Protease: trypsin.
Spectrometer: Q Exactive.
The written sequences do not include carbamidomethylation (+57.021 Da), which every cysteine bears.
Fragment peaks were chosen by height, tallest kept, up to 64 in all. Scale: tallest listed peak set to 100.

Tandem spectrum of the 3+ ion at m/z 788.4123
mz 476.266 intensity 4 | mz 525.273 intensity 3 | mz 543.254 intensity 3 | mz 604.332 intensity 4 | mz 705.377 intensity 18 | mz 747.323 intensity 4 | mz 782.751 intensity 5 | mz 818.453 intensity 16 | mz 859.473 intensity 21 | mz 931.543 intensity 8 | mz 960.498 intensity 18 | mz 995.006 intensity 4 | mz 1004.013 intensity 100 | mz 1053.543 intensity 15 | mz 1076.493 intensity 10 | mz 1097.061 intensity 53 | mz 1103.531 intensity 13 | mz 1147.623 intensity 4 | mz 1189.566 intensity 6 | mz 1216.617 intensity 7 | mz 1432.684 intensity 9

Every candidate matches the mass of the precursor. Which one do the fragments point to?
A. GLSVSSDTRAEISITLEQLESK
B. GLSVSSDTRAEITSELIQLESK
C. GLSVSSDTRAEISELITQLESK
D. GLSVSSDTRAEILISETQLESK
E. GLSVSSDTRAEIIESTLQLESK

Best fit: C

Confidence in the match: 99%
Fragment matches:
| m/z | ion |
|---|---|
| 1004.01 | y18^2+ |
| 1097.06 | y20^2+ |
| 859.47 | y15^2+ |
| 960.50 | y17^2+ |
| 705.38 | y6 |
| 818.45 | y7 |
| 1053.54 | y19^2+ |
| 1103.53 | b11 |
| 1432.68 | b14 |
| 931.54 | y8 |
| 1216.62 | b12 |
| 782.75 | parent-17^3+ |
| 1147.62 | y10 |
| 995.01 | y18-18^2+ |
| 476.27 | y4 |
| 604.33 | y5 |